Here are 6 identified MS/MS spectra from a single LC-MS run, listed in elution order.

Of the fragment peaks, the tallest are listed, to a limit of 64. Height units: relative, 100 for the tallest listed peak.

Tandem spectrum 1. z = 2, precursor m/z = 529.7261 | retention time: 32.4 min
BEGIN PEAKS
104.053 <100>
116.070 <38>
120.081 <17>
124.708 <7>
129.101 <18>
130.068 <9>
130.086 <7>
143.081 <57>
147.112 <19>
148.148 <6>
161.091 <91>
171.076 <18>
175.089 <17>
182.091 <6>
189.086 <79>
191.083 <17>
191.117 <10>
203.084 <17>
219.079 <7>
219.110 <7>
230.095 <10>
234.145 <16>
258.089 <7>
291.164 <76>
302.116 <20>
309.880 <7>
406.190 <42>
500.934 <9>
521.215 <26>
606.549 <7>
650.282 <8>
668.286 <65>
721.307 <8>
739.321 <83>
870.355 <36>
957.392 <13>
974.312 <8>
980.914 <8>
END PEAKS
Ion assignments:
m/z 104.05: Imm-M
m/z 161.09: a2
m/z 739.32: y7
m/z 189.09: b2
m/z 291.16: y3
m/z 668.29: y6
m/z 406.19: y4
m/z 870.36: y8
m/z 521.22: y5
m/z 302.12: b3-H2O
m/z 147.11: y1
m/z 171.08: b2-H2O
m/z 129.10: y1-H2O
m/z 175.09: int(MA-CO)
m/z 120.08: Imm-F
m/z 203.08: int(MA)
m/z 191.08: int(SM-CO)
m/z 234.15: y2
m/z 957.39: y9
m/z 191.12: int(AF-CO)
m/z 650.28: y6-H2O
m/z 721.31: y7-H2O
m/z 130.09: y1-NH3
m/z 219.08: int(SM)
m/z 219.11: int(AF)
Candidates:
  TSMAFDDGSK (firm)

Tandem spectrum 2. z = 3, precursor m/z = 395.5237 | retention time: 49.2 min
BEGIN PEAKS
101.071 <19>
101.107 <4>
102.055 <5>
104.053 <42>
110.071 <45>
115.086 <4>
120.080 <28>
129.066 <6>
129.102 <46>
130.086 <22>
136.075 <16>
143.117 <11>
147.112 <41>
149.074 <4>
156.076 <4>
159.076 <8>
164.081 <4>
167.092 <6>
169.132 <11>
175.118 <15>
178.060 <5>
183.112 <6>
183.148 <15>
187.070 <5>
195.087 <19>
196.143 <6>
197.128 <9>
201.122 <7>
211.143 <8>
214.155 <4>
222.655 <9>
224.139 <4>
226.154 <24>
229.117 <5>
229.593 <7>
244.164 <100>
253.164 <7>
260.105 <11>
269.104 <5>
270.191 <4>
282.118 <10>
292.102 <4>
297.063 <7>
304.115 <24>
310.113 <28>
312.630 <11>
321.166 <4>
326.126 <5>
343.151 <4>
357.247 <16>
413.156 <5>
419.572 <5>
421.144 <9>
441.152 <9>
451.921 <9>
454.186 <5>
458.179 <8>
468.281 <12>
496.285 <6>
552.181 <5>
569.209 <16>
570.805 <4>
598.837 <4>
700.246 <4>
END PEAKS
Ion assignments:
m/z 244.16: y2
m/z 129.10: y1-H2O
m/z 110.07: Imm-H
m/z 104.05: Imm-M
m/z 147.11: y1
m/z 310.11: b3
m/z 226.15: y2-H2O
m/z 130.09: y1-NH3
m/z 195.09: int(GH)
m/z 101.07: Imm-Q
m/z 357.25: y3
m/z 569.21: b5
m/z 183.15: int(IP-CO)
m/z 468.28: y4-NH3
m/z 260.11: int(MQ)
m/z 282.12: a3
m/z 441.15: b4
m/z 211.14: int(IP)
m/z 167.09: int(GH-CO)
m/z 326.13: int(GHM)
m/z 269.10: int(HM)
m/z 454.19: int(GHMQ)
m/z 413.16: a4
m/z 552.18: b5-NH3
m/z 292.10: b3-H2O
m/z 700.25: b6
m/z 101.11: Imm-K
Candidates:
  DGHMQMQIPK (firm)

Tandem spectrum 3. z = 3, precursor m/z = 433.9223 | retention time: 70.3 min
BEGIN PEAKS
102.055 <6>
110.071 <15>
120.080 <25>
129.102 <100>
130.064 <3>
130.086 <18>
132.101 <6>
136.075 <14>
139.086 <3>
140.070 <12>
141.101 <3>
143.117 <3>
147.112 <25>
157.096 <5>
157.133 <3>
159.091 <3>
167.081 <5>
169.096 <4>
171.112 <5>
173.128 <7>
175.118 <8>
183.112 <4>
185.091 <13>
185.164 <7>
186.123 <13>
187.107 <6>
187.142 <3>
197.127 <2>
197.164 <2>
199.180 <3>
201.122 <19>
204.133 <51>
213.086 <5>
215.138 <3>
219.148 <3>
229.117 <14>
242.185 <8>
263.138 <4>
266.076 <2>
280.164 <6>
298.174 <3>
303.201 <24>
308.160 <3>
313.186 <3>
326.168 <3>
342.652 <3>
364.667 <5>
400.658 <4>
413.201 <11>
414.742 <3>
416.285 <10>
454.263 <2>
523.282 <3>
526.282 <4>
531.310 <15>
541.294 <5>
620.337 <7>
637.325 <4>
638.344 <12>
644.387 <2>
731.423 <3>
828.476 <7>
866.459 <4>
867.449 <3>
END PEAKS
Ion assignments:
m/z 129.10: y1-H2O
m/z 204.13: y2
m/z 147.11: y1
m/z 303.20: y3
m/z 130.09: y1-NH3
m/z 531.31: y5
m/z 186.12: y2-H2O
m/z 638.34: b6-H2O
m/z 413.20: int(PSLD)
m/z 416.29: y4
m/z 828.48: y8
m/z 102.06: a1
m/z 187.11: y2-NH3
m/z 280.16: int(PSL-H2O)
m/z 213.09: b2-H2O
m/z 866.46: b8-H2O
m/z 526.28: int(PSLDL)
m/z 414.74: y8++
m/z 313.19: int(KPS)
m/z 731.42: y7
m/z 298.17: int(PSL)
m/z 867.45: b8-NH3
m/z 326.17: b3-H2O
m/z 454.26: b4-H2O
m/z 644.39: y6
Candidates:
  ETLKPSLDLVGK (firm)

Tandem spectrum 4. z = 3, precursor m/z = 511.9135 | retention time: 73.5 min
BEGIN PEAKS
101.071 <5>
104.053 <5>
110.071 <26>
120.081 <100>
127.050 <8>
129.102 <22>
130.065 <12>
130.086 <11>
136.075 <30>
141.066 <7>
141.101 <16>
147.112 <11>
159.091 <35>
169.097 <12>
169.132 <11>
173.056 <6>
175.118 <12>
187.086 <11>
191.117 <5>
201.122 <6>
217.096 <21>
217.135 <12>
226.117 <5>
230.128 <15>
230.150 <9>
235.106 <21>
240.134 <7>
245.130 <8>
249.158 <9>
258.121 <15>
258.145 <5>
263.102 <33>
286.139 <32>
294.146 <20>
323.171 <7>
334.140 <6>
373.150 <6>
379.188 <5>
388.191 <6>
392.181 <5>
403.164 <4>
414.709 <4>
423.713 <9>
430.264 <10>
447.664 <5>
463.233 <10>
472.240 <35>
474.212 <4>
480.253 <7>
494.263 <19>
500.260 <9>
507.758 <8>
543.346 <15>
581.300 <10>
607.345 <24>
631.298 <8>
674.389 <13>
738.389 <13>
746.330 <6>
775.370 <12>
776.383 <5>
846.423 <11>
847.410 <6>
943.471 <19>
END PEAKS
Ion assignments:
m/z 120.08: Imm-F
m/z 472.24: y9++
m/z 159.09: Imm-W
m/z 263.10: b2
m/z 110.07: Imm-H
m/z 235.11: a2
m/z 943.47: y9
m/z 141.10: int(AP-CO)
m/z 258.12: int(AW)
m/z 230.13: int(AW-CO)
m/z 775.37: y7
m/z 175.12: y1
m/z 169.10: int(AP)
m/z 846.42: y8
m/z 463.23: y4-NH3
m/z 581.30: y5
m/z 423.71: y8++
m/z 507.76: y10++
m/z 480.25: y4
m/z 240.13: int(APA)
m/z 388.19: y7++
m/z 334.14: b3
m/z 373.15: int(DAW)
m/z 226.12: int(PAG)
m/z 379.19: y7-H2O++
m/z 414.71: y8-H2O++
Candidates:
  FDAWAPAGHTGTFR (firm)

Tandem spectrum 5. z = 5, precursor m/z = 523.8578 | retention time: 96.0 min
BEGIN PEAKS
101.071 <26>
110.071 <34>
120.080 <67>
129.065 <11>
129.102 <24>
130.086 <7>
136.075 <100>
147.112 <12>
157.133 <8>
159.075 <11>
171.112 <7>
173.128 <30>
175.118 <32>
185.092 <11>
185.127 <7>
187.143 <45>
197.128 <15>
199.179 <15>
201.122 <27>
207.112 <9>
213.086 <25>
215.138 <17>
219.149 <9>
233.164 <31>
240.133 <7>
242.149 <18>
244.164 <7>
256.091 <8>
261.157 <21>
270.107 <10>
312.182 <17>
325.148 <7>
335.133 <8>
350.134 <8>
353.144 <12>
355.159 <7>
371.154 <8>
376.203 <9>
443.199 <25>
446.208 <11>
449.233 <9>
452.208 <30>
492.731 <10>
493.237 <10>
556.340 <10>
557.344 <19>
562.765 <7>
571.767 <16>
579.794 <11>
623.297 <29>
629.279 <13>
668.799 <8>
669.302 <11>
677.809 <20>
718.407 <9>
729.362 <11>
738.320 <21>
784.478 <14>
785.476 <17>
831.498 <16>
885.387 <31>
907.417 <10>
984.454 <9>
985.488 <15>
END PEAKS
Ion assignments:
m/z 136.08: Imm-Y
m/z 120.08: Imm-F
m/z 187.14: int(IT-CO)
m/z 110.07: Imm-H
m/z 175.12: y1
m/z 885.39: y7
m/z 452.21: y12+++
m/z 173.13: int(TV-CO)
m/z 623.30: y5
m/z 201.12: int(TV)
m/z 101.07: a2
m/z 443.20: y7++
m/z 213.09: int(PD)
m/z 738.32: y6
m/z 677.81: y12++
m/z 242.15: b3
m/z 215.14: int(IT)
m/z 312.18: y2
m/z 571.77: y10++
m/z 985.49: b10
m/z 197.13: int(IT-H2O)
m/z 629.28: y11++
m/z 185.09: int(PD-CO)
m/z 159.08: int(TG)
m/z 129.07: b2
m/z 669.30: y12-NH3++
m/z 270.11: int(PDG)
m/z 493.24: y8++ iso1
m/z 492.73: y8++
m/z 449.23: y3
m/z 984.45: y8
m/z 371.15: int(PDGT)
m/z 350.13: int(FDS)
m/z 157.13: int(AL-CO)
m/z 668.80: y12-H2O++
m/z 562.77: y10-H2O++
m/z 185.13: int(AL)
Candidates:
  GALITAHYTGYLPDGTVFDSSHHR (firm)

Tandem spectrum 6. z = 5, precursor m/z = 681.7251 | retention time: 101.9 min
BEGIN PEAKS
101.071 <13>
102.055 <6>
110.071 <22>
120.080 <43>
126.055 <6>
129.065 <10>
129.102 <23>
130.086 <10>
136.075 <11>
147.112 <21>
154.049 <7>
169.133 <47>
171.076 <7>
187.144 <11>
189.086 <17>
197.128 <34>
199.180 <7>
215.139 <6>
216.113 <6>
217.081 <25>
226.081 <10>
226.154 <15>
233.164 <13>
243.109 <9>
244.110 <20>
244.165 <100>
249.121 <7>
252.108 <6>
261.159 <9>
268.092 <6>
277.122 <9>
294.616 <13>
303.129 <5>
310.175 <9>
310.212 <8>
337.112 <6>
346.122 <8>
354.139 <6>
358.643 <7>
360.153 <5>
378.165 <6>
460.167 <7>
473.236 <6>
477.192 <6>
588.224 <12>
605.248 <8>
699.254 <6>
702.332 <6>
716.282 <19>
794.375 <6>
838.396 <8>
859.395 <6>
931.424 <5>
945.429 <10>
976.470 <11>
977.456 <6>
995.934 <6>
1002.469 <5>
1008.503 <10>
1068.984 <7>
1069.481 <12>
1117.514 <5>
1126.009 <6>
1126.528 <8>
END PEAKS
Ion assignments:
m/z 244.17: y2
m/z 169.13: int(PV-CO)
m/z 120.08: Imm-F
m/z 197.13: int(PV)
m/z 217.08: b2
m/z 129.10: y1-H2O
m/z 110.07: Imm-H
m/z 147.11: y1
m/z 716.28: b6
m/z 189.09: a2
m/z 226.15: y2-H2O
m/z 233.16: int(IF-CO)
m/z 101.07: Imm-Q
m/z 588.22: b5
m/z 976.47: y9
m/z 187.14: int(TI-CO)
m/z 130.09: y1-NH3
m/z 945.43: y17++
m/z 243.11: int(NQ)
m/z 261.16: int(IF)
m/z 310.21: int(PVI)
m/z 346.12: b3
m/z 460.17: b4
m/z 473.24: y4
m/z 102.06: Imm-E
m/z 702.33: y13-NH3++
m/z 859.40: y15++
m/z 378.17: int(FET)
m/z 215.14: int(TI)
m/z 699.25: b6-NH3
m/z 360.15: int(FET-H2O)
Candidates:
  SEENQQPVIFETIATHC[Carbamidomethyl]GHHIGTMTLNDPK (good)

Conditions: Protease: trypsin. The fragmentation method was HCD, and the measurements were made on Q Exactive.